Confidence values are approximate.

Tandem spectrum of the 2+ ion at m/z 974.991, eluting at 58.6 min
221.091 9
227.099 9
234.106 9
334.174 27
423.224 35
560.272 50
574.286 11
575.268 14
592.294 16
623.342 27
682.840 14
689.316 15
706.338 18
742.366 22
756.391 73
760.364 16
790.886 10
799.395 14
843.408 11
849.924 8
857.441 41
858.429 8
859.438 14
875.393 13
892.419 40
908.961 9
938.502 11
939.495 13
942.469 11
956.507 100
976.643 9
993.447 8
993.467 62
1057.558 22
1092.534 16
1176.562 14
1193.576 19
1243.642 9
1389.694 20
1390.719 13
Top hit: GYLPEPVTVTWNSGTLTN, probability 99%
Formula: C88H133N21O29
Theoretical neutral mass: 1947.9578 Da
Explained intensity: 78%
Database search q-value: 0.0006
Peak annotations:
221.091 9 b(2)
227.099 9 ?
234.106 9 y(2)
334.174 27 b(3)
423.224 35 int. PEPV
560.272 50 b(5)
574.286 11 y(6)-H2O
575.268 14 y(6)-NH3
592.294 16 y(6)
623.342 27 int. PEPVTV
682.840 14 ?
689.316 15 y(7)-NH3
706.338 18 y(7)
742.366 22 ?
756.391 73 b(7)
760.364 16 ?
790.886 10 ?
799.395 14 ?
843.408 11 ?
849.924 8 ?
857.441 41 b(8)
858.429 8 ?
859.438 14 ?
875.393 13 y(8)-NH3
892.419 40 y(8)
908.961 9 ?
938.502 11 b(9)-H2O
939.495 13 ?
942.469 11 ?
956.507 100 b(9)
976.643 9 ?
993.447 8 ?
993.467 62 y(9)
1057.558 22 b(10)
1092.534 16 y(10)
1176.562 14 y(11)-NH3
1193.576 19 y(11)
1243.642 9 b(11)
1389.694 20 y(13)
1390.719 13 ?

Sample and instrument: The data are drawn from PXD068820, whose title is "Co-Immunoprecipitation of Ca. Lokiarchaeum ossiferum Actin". Species: Candidatus Lokiarchaeum ossiferum. Recorded for this sample: material: formaldehyde-crosslinked cell lysate; treatment: anti-Lokiactin antibody pull-down; extract: immunoprecipitation, on-bead digest. Digested with trypsin. Spectra were acquired on timsTOF HT.